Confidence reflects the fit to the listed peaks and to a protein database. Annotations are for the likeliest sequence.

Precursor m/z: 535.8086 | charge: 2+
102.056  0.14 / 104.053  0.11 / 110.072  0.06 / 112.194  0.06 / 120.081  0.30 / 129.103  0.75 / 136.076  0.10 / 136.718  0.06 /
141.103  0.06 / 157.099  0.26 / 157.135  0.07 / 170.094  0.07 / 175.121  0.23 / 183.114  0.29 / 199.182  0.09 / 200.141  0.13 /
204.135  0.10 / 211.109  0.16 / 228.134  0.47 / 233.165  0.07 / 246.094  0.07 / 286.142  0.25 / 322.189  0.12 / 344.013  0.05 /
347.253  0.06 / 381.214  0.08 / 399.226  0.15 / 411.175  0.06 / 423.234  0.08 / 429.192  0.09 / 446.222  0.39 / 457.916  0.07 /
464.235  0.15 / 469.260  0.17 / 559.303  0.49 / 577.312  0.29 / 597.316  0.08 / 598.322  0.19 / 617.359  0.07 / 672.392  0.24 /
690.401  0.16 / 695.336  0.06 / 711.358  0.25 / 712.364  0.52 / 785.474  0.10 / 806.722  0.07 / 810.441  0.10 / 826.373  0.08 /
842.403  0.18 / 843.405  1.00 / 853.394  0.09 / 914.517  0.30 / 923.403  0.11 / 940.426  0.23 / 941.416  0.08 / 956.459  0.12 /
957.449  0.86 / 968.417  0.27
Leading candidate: no peptide assigned
Observed mass: 1069.603 Da

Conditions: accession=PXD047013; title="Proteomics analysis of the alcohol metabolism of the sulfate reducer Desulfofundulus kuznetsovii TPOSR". The sample was sourced from Desulfofundulus sp. TPOSR. The sample: strain: TPOSR (DSM 110707); genome: GCF_011393055.1; material: cells; treatment: lactate (20 mM) as electron donor; time: mid-exponential phase. Peptides were generated by digestion with trypsin. Peptides were fragmented with HCD and the spectra were recorded on Orbitrap Exploris 480.